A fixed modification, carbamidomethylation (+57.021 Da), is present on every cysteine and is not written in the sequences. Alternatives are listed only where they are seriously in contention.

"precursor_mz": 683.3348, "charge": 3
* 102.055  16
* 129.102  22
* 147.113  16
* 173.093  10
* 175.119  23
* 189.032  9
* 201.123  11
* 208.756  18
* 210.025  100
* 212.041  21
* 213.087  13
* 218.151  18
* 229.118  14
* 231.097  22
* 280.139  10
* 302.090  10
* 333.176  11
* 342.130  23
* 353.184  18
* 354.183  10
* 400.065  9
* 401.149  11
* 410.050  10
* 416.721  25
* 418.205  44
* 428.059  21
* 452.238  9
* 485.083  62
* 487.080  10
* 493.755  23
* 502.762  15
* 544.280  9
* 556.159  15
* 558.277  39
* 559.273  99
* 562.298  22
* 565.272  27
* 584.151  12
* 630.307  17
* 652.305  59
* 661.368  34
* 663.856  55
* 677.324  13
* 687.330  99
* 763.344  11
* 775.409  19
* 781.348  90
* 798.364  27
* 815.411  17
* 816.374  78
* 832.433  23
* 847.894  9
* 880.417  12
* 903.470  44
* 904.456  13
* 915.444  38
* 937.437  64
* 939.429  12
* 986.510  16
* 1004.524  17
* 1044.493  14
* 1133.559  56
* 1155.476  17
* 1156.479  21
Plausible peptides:
1. RYEIVNGATEVEGAPEDAK: 99%
Formula: C87H138N24O33 | Calculated monoisotopic mass: 2046.9858 Da | Precursor mass error: -1.6 ppm | Share of listed intensity explained: 57% | Observed mass: 2046.983 Da | Order not fixed by the main ion series: R1-I4, P15-E16
Matched peaks: 102.055: immonium E, 129.102: y(1)-H2O, 147.113: y(1), 173.093: internal AT, 201.123: y(2)-NH3, 213.087: internal TE-H2O, 218.151: y(2), 229.118: internal EV, 231.097: internal TE, 280.139: y(5)²⁺, 333.176: y(3), 342.130: internal PED, 416.721: b(7)²⁺, 452.238: b(8)²⁺, 493.755: b(9)-H2O²⁺, 502.762: b(9)²⁺, 558.277: b(10)-H2O²⁺, 559.273: y(5), 562.298: b(4), 630.307: y(6), 661.368: b(5), 687.330: y(7), 775.409: b(6), 798.364: y(8)-H2O, 815.411: b(7)-NH3, 816.374: y(8), 832.433: b(7), 903.470: b(8), 915.444: y(9), 937.437: y(18)-H2O²⁺, 986.510: b(9)-H2O, 1004.524: b(9), 1044.493: y(10), 1133.559: b(10)

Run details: The sample under study is from Arabidopsis thaliana. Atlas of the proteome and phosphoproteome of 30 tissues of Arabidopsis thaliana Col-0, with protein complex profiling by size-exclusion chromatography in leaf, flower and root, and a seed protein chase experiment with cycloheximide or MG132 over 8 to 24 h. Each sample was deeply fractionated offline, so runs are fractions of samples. Conditions of this sample: strain: Columbia-0; genotype: wild type. The enzyme used for digestion was trypsin. MS/MS on Q Exactive HF, fragmentation by HCD.